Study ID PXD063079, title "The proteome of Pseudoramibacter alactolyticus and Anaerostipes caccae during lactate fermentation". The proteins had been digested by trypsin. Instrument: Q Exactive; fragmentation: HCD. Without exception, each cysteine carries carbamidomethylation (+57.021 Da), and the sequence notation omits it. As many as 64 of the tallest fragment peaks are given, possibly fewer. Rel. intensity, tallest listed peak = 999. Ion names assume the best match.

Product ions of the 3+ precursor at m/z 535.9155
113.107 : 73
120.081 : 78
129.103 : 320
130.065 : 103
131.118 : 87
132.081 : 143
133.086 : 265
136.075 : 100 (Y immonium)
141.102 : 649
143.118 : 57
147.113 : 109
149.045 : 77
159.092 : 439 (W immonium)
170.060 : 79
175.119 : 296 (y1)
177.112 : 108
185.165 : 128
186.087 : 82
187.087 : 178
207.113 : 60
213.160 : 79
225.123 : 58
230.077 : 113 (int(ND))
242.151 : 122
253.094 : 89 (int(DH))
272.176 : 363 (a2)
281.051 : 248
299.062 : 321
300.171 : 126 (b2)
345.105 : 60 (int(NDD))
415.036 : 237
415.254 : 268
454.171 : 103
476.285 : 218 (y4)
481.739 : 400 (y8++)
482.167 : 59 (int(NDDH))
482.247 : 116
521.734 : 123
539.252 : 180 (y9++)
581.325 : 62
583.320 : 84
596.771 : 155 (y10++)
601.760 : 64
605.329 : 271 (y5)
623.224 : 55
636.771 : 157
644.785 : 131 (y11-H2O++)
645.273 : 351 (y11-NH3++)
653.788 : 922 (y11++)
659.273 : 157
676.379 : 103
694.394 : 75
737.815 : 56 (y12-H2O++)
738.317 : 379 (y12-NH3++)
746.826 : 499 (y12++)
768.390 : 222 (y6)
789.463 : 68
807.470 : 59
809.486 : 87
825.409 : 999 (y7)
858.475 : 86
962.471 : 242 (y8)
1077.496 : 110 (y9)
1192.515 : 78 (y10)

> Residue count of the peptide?
Residue count: 13.

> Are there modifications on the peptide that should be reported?
No, none to report.

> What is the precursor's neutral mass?
Take the m/z, subtract 1.00728, multiply what remains by 3, and you get 1604.725 Da.

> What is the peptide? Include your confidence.
LWNDDHGYESTLR
Posterior probability: 0.99

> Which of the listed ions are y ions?
y1, y4, y5, y6, y7, y8, y9, y10, y11 and y12.

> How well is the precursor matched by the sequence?
The calculated value is m/z 535.9146, and the resulting error is +1.7 ppm.

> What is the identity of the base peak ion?
m/z 825.409, ion y7, the last 7 residues (GYESTLR), charge 1+.